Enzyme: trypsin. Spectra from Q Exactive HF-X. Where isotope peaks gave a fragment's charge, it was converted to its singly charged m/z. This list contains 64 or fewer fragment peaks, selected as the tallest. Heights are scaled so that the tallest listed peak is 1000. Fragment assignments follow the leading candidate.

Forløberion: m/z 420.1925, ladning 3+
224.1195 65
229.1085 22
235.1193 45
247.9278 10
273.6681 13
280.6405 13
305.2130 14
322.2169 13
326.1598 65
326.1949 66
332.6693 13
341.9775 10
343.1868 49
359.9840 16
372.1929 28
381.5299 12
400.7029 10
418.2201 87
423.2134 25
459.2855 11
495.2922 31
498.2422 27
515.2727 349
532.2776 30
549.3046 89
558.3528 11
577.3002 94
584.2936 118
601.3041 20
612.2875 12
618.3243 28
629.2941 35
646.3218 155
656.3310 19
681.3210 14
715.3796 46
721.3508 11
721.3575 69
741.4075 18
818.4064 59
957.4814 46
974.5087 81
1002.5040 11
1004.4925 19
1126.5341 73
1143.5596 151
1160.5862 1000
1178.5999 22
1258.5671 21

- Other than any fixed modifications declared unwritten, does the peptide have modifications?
  Yes, specifically phosphorylation on S5.

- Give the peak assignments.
  - 280.6405: b4-17(2+)
- 326.1598: b2-17
- 343.1868: b2
- 372.1929: b6-98(2+)
- 400.7029: b7-98(2+)
- 418.2201: y3
- 423.2134: b3-17
- 498.2422: y4-17
- 515.2727: y4
- 549.3046: a4
- 577.3002: b4
- 584.2936: y5-98
- 646.3218: b5-98
- 721.3508: y6-98
- 818.4064: y7-98
- 974.5087: y8-98
- 1258.5671: precursor

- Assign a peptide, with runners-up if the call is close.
  - WRPHS(ph)PGWR	near certain

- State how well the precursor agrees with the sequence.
  The expected m/z is 420.1925, making the error 0.0 ppm.

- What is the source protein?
  Isoform 3 of GRB10-interacting GYF protein 2 (GIGYF2, Q6Y7W6-4), residues 232 to 240.

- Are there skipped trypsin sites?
  Missed sites: 0.